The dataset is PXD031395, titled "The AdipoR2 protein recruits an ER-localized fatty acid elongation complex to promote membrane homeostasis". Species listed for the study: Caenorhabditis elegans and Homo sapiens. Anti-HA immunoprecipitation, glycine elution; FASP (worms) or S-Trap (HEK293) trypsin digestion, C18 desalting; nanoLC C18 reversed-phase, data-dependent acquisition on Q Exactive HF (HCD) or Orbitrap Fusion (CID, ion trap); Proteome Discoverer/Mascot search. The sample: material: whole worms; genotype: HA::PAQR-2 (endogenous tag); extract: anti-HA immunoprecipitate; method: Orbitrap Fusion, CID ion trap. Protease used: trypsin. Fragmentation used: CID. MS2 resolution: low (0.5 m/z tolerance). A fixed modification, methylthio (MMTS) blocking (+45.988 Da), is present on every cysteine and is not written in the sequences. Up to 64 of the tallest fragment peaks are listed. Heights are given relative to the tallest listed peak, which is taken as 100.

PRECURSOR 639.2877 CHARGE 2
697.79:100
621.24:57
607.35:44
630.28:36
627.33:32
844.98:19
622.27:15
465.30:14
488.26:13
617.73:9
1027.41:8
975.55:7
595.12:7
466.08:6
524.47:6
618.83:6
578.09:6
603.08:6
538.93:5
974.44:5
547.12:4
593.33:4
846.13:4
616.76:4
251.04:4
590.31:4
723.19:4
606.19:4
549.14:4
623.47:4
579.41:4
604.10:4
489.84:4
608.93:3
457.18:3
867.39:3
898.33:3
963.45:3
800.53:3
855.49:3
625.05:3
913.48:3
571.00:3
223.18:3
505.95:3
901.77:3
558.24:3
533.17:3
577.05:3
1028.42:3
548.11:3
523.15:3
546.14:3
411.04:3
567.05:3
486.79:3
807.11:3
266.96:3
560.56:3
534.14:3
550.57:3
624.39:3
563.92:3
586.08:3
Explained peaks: 223.18 -> a2 | 251.04 -> b2 | 411.04 -> y3 | 630.28 -> parent-H2O++ | 867.39 -> b7 | 898.33 -> y7 | 1027.41 -> y8 | 1028.42 -> y8 isotope
Peptide: HIEM(ox)QVLCDK
Confidence: strong
Lower-ranked matches: none found
PTMs: oxidation on M4; Chemical formula: C52H88N14O17S3; Theoretical neutral mass: 1276.5614 Da; Precursor mass error: -0.4 ppm; Intensity explained: 12%; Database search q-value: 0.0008; From protein: Propionyl-CoA carboxylase alpha chain, mitochondrial (pcca-1, Q19842); Location: 255-264; Taxon: Caenorhabditis elegans; Neutral mass: 1276.561 Da